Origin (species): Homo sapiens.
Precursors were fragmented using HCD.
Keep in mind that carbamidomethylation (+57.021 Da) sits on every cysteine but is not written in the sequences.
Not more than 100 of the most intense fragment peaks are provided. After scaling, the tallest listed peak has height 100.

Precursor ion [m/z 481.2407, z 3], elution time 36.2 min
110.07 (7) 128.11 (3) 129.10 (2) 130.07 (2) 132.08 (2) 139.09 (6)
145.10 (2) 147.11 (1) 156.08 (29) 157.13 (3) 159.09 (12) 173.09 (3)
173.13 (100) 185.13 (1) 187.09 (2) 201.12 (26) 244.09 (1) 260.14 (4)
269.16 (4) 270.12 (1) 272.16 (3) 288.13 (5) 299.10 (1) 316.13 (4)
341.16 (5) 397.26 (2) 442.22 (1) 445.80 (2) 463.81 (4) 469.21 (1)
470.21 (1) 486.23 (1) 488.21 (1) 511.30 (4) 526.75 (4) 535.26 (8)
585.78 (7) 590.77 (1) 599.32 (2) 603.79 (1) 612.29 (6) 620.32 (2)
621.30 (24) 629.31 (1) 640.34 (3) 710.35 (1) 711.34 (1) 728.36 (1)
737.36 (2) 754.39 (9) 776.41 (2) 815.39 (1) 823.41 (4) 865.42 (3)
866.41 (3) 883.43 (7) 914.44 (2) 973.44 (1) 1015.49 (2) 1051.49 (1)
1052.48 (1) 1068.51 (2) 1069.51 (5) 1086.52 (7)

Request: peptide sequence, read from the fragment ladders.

The precursor is at m/z 481.2407, its charge is 3+, and its neutral mass is 1440.700 Da.

Reading the y ions from the C-terminus, with water plus a proton (19.018) as the start:
y1 156.08: +137.06 = H
y2 269.16: +113.08 = L/I
y3 397.26: +128.10 = K
y4 511.30: +114.04 = N
y5 640.34: +129.04 = E
y6 754.39: +114.05 = N
y7 883.43: +129.04 = E
y8 1069.51: +186.08 = W
MH+ - last y ion: 372.20 = a stretch that the mass alone does not identify

Stepping through the b ions from the N-terminus, beginning from a proton (1.007):
b2 201.12: +200.11 = perhaps L/I + S, or T + V (order unknown)
b3 272.16: +71.04 = A

Across the two ladders, b 272.16 to the complement of y 1069.51: 101.04 = T

From these steps alone: [200.11 Da]ATWENENKLH. Each L may be isoleucine.

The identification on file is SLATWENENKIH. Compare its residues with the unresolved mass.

SL weighs 200.116, for the gap of 200.11.
Whole peptide: calculated 1440.700 Da, measured 1440.700.

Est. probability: 0.99
Peak identities: {"y1": 156.08, "y2": 269.16, "y3": 397.26, "y4": 511.30, "y5": 640.34, "y6": 754.39, "y7": 883.43, "y7^2": 442.22, "y8": 1069.51, "y8^2": 535.26, "y9^2": 585.78, "y10^2": 621.30, "b2": 201.12, "b3": 272.16, "y6-NH3": 737.36, "y7-H2O": 865.42, "y7-NH3": 866.41, "y8-NH3": 1052.48, "y8-NH3^2": 526.75, "y10-H2O^2": 612.29, "a2": 173.13, "AT-CO internal": 145.10, "LA-CO internal": 157.13, "AT internal": 173.09, "LA internal": 185.13, "EN internal": 244.09, "TW-CO internal": 260.14, "TW-H2O internal": 270.12, "TW internal": 288.13, "WE internal": 316.13, "NENK internal": 486.23, "ATWE internal": 488.21, "immonium H": 110.07, "immonium W": 159.09}